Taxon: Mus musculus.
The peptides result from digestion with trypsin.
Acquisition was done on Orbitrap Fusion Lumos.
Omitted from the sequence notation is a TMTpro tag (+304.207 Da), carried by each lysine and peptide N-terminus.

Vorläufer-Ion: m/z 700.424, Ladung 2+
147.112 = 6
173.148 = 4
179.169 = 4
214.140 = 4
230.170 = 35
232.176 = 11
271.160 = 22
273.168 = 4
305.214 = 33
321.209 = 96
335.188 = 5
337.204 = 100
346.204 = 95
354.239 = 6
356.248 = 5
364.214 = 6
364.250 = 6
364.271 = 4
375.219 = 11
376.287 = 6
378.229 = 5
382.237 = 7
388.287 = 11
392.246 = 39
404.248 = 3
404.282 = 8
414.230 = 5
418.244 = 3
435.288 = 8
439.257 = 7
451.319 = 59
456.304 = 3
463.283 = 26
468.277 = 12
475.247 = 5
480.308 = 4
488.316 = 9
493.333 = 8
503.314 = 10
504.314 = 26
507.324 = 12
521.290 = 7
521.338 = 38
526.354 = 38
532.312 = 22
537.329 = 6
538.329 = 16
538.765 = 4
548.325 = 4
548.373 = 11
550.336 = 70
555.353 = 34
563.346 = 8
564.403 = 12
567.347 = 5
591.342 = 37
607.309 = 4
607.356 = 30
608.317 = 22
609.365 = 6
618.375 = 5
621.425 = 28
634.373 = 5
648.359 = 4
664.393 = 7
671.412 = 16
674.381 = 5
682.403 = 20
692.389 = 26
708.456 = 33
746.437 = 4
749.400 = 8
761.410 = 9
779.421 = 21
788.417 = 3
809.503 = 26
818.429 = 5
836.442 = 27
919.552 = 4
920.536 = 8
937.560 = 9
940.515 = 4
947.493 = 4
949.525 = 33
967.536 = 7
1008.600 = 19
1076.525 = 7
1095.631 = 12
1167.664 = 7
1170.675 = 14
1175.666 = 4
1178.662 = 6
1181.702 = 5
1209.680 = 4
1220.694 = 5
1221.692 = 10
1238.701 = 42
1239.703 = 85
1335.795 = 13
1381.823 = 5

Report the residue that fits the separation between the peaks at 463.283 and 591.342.
Gap: 128.059 | Match: glutamine (Q) | Residue mass: 128.059

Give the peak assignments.
whole tag (305.214), a1 (364.250), b1 (392.246), a2 (435.288), y1 (451.319), b2 (463.283), a3 (563.346), y2 (564.403), b3 (591.342), y3 (621.425), a4 (664.393), b4-H2O (674.381), b4 (692.389), y4 (708.456), b5-H2O (761.410), b5 (779.421), y5 (809.503), b6-H2O (818.429), b6 (836.442), y6-H2O (919.552), y6-NH3 (920.536), y6 (937.560), b7 (949.525), y7 (1008.600)

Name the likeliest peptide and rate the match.
* SAQTSGLK - 99%

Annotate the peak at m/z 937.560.
m/z 937.560 represents y6, namely the last 6 residues (QTSGLK), charge 1+.

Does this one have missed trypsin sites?
No missed cleavages.